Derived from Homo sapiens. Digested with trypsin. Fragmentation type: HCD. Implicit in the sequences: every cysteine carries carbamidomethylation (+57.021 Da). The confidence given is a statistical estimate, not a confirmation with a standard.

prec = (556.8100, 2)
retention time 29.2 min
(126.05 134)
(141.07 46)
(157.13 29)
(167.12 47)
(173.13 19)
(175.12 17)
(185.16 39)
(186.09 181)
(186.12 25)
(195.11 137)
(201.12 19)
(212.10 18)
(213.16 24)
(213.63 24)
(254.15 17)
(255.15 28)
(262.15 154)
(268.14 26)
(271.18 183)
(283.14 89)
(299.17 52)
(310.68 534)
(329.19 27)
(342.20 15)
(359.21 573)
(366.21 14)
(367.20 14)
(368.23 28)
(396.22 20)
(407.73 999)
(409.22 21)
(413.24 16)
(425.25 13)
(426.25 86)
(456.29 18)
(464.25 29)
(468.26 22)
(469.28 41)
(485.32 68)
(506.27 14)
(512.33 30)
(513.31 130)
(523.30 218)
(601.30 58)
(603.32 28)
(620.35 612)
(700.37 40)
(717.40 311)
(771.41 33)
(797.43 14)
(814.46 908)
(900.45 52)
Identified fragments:
- y(1) +R, 175.12
- y(3) +PG, 329.19
- y(4) +P, 426.25
- y(5) +P, 523.30
- y(6) +P, 620.35
- y(6)++, 310.68
- y(7) +P, 717.40
- y(7)++, 359.21
- y(8) +P, 814.46
- y(8)++, 407.73
- b(3) +GGA, 186.09
- b(4) +I, 299.17
- b(5) +P, 396.22
- y(4)-NH3, 409.22
- y(5)-NH3, 506.27
- y(6)-NH3, 603.32
- y(7)-NH3, 700.37
- y(8)-NH3, 797.43
- a(4), 271.18
- a(5), 368.23
- internal PP-CO, 167.12
- internal PP, 195.11
ID: GGAIPPPPPPGR - 90%
Mods: none | Formula: C51H81N15O13 | Bond coverage: 8 of 11 | Species: Homo sapiens